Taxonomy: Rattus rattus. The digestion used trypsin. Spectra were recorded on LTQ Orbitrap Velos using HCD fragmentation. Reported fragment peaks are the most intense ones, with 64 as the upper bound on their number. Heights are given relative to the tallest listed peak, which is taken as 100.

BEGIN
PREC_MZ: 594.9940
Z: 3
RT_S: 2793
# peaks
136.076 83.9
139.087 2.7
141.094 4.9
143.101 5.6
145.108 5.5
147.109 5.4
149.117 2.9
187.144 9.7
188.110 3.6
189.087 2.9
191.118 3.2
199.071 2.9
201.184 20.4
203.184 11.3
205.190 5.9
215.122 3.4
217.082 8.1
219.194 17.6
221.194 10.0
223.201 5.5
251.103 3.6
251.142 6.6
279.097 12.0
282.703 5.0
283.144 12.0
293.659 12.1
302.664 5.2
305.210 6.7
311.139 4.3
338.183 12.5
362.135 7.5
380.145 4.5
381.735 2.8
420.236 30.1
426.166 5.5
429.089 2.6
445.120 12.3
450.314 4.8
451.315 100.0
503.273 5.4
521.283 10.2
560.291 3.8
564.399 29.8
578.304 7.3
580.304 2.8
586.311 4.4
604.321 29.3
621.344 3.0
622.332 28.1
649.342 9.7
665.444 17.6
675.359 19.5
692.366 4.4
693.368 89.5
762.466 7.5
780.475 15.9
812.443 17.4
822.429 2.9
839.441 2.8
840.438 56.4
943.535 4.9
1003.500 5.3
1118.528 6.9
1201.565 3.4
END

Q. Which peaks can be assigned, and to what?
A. 451.32 -> y1 +K[iTRAQ8plex] | 564.40 -> y2 +L | 282.70 -> y2^2 | 665.44 -> y3 +T | 780.48 -> y4 +D | 943.54 -> y5 +Y | 420.24 -> b1 +[iTRAQ8plex]-D | 521.28 -> b2 +T | 622.33 -> b3 +T | 693.37 -> b4 +A | 840.44 -> b5 +F | 1003.50 -> b6 +Y | 1118.53 -> b7 +D | 762.47 -> y4-H2O | 381.74 -> y4-H2O^2 | 503.27 -> b2-H2O | 604.32 -> b3-H2O | 675.36 -> b4-H2O | 822.43 -> b5-H2O | 1201.57 -> b8-H2O | 812.44 -> a5 | 189.09 -> int DT-CO | 199.07 -> int DT-H2O | 217.08 -> int DT | 251.10 -> int YD-CO | 279.10 -> int YD | 283.14 -> int FY-CO | 311.14 -> int FY | 362.14 -> int YDT-H2O | 380.15 -> int YDT | 426.17 -> int FYD | 136.08 -> Y immonium | 305.21 -> whole tag

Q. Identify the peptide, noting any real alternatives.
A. [iTRAQ8plex]-DTTAFYDTLK[iTRAQ8plex]
Confidence: 0.99

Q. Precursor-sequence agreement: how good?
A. Referenced to the computed m/z of 594.9960, the error is -3.3 ppm.

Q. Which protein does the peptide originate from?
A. Serine/threonine-protein kinase ATR (Atr, D3Z822, Rattus norvegicus), residues 1810 to 1819.